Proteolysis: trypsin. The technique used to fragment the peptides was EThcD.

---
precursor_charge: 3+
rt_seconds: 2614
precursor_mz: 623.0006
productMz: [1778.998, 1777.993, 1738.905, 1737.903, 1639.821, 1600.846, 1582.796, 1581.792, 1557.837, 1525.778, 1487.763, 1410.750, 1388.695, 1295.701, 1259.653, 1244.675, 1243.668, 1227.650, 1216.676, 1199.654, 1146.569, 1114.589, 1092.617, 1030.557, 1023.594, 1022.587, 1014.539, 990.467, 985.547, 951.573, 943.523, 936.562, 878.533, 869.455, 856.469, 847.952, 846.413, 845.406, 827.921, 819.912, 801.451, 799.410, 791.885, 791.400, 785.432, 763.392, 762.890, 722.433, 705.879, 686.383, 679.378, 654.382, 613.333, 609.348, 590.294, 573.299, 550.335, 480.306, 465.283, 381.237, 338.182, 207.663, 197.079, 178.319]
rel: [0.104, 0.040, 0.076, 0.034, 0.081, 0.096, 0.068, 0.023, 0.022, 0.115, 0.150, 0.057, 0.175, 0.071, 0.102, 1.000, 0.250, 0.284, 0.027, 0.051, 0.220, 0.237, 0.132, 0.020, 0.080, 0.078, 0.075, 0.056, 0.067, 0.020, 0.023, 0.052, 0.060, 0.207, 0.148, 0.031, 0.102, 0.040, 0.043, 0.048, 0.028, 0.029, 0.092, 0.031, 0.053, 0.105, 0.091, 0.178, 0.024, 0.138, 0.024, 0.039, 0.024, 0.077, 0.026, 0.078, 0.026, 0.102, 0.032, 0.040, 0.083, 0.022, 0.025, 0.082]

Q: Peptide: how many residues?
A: The peptide has 17 residues.

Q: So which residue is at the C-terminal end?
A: Lysine, K.

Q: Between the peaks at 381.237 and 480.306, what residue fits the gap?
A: The step is 99.069; valine (V) has residue mass 99.068 and matches it.

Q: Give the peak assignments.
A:
c11: 1146.569
c16(2+): 869.455
z6: 722.433
c13: 1388.695
c14: 1487.763
c7: 686.383
z13+1: 1525.778
z13(2+) M+1: 763.392
z4: 480.306
c12: 1259.653
c8: 846.413
c15: 1600.846
z13(2+): 762.890
z15+1: 1639.821
z9+1: 1023.594
z9: 1022.587
c6: 573.299
z5: 609.348
z11: 1295.701
z14+1: 1582.796
z7: 878.533
z12+1: 1410.750
c10: 990.467
z8+1: 936.562
z15(2+): 819.912
y15(2+): 827.921
c8-1: 845.406
z3: 381.237
c16: 1737.903
z14(2+): 791.400
y14(2+): 799.410
z14: 1581.792
y8: 951.573

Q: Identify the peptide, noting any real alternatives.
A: LVGGDNLC(cam)SGRLEVLHK [almost certain]

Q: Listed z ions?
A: z3, z4, z5, z6, z7, z9, z11, z13, z14 and z15.

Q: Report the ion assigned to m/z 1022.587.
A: The ion at m/z 1022.587 is z9, corresponding to the last 9 residues (SGRLEVLHK), charge 1+.

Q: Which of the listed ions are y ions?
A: y8, y14 and y15.

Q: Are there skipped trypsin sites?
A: Missed sites: 1, after R11.